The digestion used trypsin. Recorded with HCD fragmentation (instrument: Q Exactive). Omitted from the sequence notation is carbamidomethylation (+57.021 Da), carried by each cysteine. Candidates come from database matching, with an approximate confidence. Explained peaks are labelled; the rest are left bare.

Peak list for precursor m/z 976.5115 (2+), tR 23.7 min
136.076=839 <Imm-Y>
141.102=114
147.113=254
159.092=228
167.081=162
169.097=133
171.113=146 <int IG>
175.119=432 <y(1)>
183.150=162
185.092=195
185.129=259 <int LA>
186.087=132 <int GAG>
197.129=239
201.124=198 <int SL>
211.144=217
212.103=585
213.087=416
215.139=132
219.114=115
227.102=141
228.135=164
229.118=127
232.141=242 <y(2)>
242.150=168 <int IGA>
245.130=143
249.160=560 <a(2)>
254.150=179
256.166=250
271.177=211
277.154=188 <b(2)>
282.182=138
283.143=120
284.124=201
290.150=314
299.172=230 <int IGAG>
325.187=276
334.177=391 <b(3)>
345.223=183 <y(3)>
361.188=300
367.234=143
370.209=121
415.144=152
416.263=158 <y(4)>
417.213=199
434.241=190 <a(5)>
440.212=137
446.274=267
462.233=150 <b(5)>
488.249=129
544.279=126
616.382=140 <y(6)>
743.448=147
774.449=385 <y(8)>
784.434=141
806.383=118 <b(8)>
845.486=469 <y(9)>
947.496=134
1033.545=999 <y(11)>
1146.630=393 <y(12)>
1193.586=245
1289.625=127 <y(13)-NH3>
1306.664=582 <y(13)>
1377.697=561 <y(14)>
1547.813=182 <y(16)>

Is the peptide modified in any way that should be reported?
No, there is none to report.

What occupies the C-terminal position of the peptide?
R (arginine).

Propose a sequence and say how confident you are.
YIGAGLACLGMAGTSLALGR - secure, 99%

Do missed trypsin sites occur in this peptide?
None present.

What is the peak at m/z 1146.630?
Assignment for m/z 1146.630: y(12), i.e. the last 12 residues (LGMAGTSLALGR), charge 1+.

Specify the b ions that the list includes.
b2, b3, b5 and b8.

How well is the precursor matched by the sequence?
Theory gives m/z 976.5082; the error is then +3.3 ppm.